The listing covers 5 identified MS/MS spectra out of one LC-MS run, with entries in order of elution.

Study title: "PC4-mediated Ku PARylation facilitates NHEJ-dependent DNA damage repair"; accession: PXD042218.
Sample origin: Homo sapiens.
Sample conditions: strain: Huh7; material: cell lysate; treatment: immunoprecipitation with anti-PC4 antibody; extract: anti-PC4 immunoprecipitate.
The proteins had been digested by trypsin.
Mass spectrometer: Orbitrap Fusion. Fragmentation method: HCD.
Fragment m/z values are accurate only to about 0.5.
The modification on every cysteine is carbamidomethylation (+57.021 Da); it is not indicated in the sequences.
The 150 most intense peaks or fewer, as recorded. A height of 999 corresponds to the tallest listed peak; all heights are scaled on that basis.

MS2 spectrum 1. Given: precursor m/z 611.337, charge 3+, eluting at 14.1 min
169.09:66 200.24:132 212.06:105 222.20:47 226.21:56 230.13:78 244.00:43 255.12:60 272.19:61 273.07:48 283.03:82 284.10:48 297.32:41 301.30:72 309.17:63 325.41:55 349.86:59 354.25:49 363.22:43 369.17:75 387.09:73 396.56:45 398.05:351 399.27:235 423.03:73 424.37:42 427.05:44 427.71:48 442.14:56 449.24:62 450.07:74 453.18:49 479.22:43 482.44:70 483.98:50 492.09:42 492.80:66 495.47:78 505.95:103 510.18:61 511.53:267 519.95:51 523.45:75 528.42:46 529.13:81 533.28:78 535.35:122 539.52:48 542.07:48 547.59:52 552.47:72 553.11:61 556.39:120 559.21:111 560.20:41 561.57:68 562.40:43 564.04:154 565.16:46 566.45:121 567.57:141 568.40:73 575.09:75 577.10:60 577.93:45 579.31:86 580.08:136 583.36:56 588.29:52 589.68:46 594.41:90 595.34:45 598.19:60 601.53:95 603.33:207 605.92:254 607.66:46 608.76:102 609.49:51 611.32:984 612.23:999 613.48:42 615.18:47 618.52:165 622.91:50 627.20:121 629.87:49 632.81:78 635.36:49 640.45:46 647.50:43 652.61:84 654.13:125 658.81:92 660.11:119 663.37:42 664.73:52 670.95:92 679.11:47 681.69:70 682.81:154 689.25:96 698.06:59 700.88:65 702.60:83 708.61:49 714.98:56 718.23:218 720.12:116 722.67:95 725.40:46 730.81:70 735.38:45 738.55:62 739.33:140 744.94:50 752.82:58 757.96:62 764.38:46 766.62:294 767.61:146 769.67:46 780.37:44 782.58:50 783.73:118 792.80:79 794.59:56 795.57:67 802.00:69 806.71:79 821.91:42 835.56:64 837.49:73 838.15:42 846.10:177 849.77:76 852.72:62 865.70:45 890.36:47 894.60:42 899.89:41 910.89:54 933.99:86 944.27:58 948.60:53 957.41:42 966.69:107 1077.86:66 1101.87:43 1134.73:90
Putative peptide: AASAPAKGTPGKGATPAPPGK
Conf.: 0.99
Elemental formula: C80H134N24O25; Bond coverage: 6 of 20
Ions assigned: 566.45 = y6, 589.68 = y13++, 618.52 = y14++, 802.00 = y18++, 564.04 = y19+++, 654.13 = b8, 583.36 = b14++, 283.03 = b4-H2O or y3-H2O, 398.05 = y4 or b5, 511.53 = y17+++ or b18+++, 682.81 = y15++ or b16++, 718.23 = y16++ or b17++, 766.62 = y17++ or b18++

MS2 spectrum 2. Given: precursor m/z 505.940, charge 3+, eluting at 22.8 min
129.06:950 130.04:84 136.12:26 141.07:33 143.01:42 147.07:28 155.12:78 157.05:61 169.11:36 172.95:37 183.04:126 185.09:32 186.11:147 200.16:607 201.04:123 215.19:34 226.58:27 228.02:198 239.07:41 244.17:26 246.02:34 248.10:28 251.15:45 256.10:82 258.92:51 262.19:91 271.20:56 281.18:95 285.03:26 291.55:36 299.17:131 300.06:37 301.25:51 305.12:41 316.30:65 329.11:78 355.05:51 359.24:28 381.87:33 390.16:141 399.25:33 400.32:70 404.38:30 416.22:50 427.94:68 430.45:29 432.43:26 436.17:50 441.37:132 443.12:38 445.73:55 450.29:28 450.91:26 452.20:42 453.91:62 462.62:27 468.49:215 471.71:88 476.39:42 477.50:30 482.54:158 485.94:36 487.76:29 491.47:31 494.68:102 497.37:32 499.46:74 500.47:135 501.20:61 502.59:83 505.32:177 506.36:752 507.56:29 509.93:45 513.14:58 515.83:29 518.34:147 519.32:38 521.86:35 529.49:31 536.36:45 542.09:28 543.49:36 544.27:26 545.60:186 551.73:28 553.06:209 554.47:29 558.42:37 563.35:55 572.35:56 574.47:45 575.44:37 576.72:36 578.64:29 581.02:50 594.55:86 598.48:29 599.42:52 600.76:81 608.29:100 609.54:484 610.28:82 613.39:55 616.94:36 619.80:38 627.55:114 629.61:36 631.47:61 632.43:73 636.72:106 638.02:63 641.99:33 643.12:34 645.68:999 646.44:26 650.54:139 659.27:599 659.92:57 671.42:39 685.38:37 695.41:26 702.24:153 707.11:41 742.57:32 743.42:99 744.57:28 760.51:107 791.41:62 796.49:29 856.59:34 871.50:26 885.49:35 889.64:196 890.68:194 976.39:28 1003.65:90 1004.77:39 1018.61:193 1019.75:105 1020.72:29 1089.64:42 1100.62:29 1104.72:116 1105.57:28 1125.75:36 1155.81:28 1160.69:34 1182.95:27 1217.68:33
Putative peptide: AKVGAAEEELQKSR
Conf.: 0.99
Elemental formula: C63H110N20O23; Bond coverage: 12 of 13
Ions assigned: 262.19 = y2, 390.16 = y3, 518.34 = y4, 631.47 = y5, 760.51 = y6, 889.64 = y7, 1018.61 = y8, 1089.64 = y9, 545.60 = y9++, 1160.69 = y10, 1217.68 = y11, 609.54 = y11++, 659.27 = y12++, 482.54 = y13+++, 200.16 = b2, 299.17 = b3, 885.49 = b9, 743.42 = y6-NH3, 183.04 = b2-NH3, 281.18 = b3-H2O, 519.32 = y4 13C, 744.57 = y6-NH3 13C, 1019.75 = y8 13C

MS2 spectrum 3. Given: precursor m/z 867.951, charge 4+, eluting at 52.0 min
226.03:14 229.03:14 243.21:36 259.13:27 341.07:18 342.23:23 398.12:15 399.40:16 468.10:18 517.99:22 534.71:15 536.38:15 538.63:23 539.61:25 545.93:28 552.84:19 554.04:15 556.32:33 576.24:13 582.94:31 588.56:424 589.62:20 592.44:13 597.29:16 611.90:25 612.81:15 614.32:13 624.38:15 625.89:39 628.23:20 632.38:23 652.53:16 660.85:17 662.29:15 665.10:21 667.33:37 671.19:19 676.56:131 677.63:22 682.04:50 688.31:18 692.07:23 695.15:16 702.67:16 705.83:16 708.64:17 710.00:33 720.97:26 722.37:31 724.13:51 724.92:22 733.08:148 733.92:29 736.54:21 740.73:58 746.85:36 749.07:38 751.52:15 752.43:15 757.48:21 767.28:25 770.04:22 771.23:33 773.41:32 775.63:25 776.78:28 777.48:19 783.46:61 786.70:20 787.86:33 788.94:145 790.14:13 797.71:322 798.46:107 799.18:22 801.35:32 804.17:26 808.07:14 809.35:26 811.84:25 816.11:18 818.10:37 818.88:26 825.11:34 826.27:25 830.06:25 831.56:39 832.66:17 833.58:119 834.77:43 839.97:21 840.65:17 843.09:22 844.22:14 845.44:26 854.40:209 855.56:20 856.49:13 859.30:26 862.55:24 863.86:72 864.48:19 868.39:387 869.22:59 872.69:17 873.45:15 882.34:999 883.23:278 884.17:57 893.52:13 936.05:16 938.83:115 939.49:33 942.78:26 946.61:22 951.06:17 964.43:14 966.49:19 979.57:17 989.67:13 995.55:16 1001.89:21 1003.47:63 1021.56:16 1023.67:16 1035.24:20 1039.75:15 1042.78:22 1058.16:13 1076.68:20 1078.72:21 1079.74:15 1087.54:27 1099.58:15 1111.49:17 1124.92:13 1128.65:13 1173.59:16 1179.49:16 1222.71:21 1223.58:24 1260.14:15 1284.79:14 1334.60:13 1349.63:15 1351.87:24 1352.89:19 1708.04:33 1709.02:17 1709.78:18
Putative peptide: LKHQKEAEEEELEIPPQYQAGGSGIHRPVAK
Conf.: 0.90
Elemental formula: C152H242N44O49; Bond coverage: 7 of 30
Ions assigned: 1078.72 = y11, 833.58 = y16++, 882.34 = y17++, 588.56 = y17+++, 938.83 = y18++, 1222.71 = b10, 676.56 = b11++, 733.08 = b12++, 854.40 = b14++, 797.71 = b13++ or b20+++, 1079.74 = y11 13C

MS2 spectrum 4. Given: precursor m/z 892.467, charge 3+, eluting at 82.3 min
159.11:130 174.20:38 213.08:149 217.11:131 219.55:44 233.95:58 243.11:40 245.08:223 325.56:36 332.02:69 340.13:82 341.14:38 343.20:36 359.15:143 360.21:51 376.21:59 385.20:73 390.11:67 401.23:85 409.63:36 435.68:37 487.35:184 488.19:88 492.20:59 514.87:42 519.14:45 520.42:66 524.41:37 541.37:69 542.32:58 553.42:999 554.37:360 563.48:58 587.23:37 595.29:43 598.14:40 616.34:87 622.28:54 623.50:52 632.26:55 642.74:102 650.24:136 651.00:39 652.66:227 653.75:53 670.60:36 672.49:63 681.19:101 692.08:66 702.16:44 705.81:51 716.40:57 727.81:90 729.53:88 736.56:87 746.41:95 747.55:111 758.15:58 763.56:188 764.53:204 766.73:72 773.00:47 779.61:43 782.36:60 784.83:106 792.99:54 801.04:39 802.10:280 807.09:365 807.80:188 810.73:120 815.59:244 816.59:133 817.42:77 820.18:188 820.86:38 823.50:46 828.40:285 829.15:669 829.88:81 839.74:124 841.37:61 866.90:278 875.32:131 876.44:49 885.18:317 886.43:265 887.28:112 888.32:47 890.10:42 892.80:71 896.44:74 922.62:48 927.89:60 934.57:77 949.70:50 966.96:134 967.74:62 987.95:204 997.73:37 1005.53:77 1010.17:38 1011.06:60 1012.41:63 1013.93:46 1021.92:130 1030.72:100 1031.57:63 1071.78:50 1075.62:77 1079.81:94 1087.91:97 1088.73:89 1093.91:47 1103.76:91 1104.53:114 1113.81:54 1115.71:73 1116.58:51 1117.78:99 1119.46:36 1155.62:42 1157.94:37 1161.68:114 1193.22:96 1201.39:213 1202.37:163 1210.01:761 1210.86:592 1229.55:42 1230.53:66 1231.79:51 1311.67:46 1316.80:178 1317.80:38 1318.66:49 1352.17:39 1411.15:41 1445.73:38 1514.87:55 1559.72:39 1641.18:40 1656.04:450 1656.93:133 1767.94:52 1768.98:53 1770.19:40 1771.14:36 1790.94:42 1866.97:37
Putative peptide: SAVPFNQYLPNKSNQTAYVPAPLR
Conf.: 0.99
Elemental formula: C122H187N33O35; Bond coverage: 14 of 23
Ions assigned: 553.42 = y5, 652.66 = y6, 815.59 = y7, 1115.71 = y10, 1316.80 = y12, 1656.04 = y15, 828.40 = y15++, 885.18 = y16++, 966.96 = y17++, 1030.72 = y18++, 1087.91 = y19++, 1210.01 = y21++, 807.09 = y21+++, 159.11 = b2, 616.34 = b6, 1117.78 = b10, 1231.79 = b11, 886.43 = y8 or b16-H2O++, 554.37 = y5 13C, 653.75 = y6 13C, 816.59 = y7 13C, 1116.58 = y10 13C, 1317.80 = y12 13C, 1656.93 = y15 13C

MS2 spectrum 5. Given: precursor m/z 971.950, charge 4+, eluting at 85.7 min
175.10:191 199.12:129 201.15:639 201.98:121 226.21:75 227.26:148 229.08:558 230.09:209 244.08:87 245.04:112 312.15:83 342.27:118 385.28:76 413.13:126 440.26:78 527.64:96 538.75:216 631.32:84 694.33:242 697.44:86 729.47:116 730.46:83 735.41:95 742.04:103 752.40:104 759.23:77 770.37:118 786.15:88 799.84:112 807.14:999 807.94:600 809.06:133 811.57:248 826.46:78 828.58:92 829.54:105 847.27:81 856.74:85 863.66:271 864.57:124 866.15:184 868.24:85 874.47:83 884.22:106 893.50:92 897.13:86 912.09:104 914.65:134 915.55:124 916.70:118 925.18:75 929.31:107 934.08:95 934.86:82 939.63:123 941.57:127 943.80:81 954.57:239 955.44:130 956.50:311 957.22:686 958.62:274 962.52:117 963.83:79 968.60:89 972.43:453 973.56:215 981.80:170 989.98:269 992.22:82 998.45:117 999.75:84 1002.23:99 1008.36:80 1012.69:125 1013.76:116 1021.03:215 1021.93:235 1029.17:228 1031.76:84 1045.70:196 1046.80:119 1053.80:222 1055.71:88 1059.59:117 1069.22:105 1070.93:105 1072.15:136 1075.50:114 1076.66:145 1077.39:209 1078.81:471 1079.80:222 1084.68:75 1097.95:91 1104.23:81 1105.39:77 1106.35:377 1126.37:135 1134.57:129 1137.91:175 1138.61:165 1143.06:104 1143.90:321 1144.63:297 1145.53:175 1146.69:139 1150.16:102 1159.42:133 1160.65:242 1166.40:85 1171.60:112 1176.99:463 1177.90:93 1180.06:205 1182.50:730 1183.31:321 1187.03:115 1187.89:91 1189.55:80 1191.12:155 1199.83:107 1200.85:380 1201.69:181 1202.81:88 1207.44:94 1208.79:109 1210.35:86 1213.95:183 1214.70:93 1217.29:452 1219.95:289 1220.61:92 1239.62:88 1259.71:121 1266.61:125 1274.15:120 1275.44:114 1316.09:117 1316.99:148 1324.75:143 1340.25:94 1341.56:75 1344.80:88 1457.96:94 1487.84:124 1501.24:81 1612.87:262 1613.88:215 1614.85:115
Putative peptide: DLIDNSFNRYTFNEDEGELPEWFVQEEKQHR
Conf.: 0.99
Elemental formula: C172H246N46O58; Bond coverage: 17 of 30
Ions assigned: 175.10 = y1, 312.15 = y2, 440.26 = y3, 697.44 = y5, 826.46 = y6, 954.57 = y7, 1053.80 = y8, 1200.85 = y9, 1612.87 = y12, 807.14 = y12++, 956.50 = y15++, 1021.03 = y16++, 1078.81 = y17++, 1143.06 = y18++, 1143.90 = y27+++, 229.08 = b2, 342.27 = b3, 1075.50 = b9, 1220.61 = b10-H2O, 201.15 = a2, 955.44 = y7 13C, 1201.69 = y9 13C, 1613.88 = y12 13C